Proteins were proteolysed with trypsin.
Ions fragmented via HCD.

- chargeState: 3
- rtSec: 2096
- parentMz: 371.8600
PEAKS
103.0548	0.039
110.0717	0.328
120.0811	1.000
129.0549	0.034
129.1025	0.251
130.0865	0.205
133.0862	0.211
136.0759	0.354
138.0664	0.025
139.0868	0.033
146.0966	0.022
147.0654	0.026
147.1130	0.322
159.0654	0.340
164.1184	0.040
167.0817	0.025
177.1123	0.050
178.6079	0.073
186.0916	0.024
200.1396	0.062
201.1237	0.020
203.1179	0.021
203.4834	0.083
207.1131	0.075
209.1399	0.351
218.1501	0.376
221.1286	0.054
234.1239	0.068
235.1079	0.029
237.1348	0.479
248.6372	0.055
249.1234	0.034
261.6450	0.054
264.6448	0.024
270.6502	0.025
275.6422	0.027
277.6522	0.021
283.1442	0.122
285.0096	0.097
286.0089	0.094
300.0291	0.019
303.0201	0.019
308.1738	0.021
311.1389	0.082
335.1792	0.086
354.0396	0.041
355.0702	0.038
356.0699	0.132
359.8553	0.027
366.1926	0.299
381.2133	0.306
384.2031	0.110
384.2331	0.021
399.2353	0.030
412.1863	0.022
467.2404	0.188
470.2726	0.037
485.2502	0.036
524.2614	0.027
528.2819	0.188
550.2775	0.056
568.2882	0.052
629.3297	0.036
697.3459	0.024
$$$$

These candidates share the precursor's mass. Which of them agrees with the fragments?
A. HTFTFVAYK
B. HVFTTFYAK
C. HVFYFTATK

Choose B, HVFTTFYAK. The b and y ions that match come to 2 for A, 9 for B and 3 for C.

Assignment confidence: 90%
Fragment ions:
120.08  Imm-F
237.13  b2+
218.15  y2+
136.08  Imm-Y
209.14  a2+
110.07  Imm-H
147.11  y1+
381.21  y3+
129.10  y1-H2O+
130.09  y1-NH3+
528.28  y4+
467.24  b4-H2O+
283.14  internal FY-CO
384.20  b3+
311.14  internal FY
207.11  internal YA-CO
234.12  b4-H2O++
200.14  y2-H2O+
221.13  internal FT-CO
568.29  b5-H2O+
485.25  b4+
629.33  y5+
249.12  internal FT
235.11  internal YA
264.64  y4++
412.19  internal TFY
201.12  y2-NH3+